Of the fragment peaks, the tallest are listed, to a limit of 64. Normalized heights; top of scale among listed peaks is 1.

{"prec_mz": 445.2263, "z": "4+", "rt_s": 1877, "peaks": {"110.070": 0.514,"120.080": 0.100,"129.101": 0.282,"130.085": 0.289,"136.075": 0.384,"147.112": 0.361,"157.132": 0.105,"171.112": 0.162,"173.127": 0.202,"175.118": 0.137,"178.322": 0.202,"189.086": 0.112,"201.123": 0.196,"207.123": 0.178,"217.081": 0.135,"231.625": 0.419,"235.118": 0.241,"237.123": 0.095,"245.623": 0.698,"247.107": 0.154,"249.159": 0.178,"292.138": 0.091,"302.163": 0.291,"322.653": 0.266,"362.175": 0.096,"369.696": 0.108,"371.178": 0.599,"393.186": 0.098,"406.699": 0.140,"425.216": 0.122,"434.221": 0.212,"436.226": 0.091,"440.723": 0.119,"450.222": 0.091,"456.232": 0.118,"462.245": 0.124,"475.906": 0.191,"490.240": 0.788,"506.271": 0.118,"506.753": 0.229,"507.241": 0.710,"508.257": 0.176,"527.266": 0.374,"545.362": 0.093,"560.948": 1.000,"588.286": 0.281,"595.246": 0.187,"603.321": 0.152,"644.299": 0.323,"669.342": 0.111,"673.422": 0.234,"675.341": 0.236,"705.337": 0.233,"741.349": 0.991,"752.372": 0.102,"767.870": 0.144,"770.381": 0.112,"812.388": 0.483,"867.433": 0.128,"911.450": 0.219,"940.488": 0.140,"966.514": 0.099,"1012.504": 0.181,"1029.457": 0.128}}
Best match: PTGPHLYTVAPHGSTDK 0.99
Modified residues: none
Elemental formula: C79H120N22O25
Calculated mass: 1776.8795 Da
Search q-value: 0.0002
Precursor neutral mass: 1776.876 Da
Ions assigned:
110.070  imm H
129.101  y(1)-18
130.085  y(1)-17
136.075  imm Y
147.112  y(1)
171.112  a(2)
173.127  int TV-28
189.086  int ST
201.123  int TV
207.123  int PH-28
217.081  int TD
235.118  int PH
245.623  b(5)^2
292.138  int GPH
302.163  b(6)^2
322.653  y(6)^2
362.175  y(7)-18^2
371.178  y(7)^2
393.186  int TGPH
406.699  y(8)^2
425.216  b(8)-18^2
434.221  b(8)^2
440.723  prec-18^4
450.222  y(4)
456.232  y(9)^2
462.245  a(5)
475.906  y(13)^3
490.240  b(5)
506.753  y(10)^2
507.241  y(5)
508.257  y(14)^3
527.266  y(15)^3
560.948  y(16)^3
588.286  y(11)^2
595.246  int PHGSTD
603.321  b(6)
644.299  y(6)
741.349  y(7)
812.388  y(8)
867.433  b(8)
911.450  y(9)
966.514  b(9)
1012.504  y(10)

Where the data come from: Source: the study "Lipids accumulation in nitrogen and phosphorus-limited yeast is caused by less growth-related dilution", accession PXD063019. Organisms in this study: Yarrowia lipolytica and Rhodotorula toruloides. Sample conditions: strain: IFO0880; material: cells; method: label-free data-dependent acquisition, Orbitrap Fusion Lumos. Digestion protease: trypsin. Tandem mass spectra were obtained by HCD.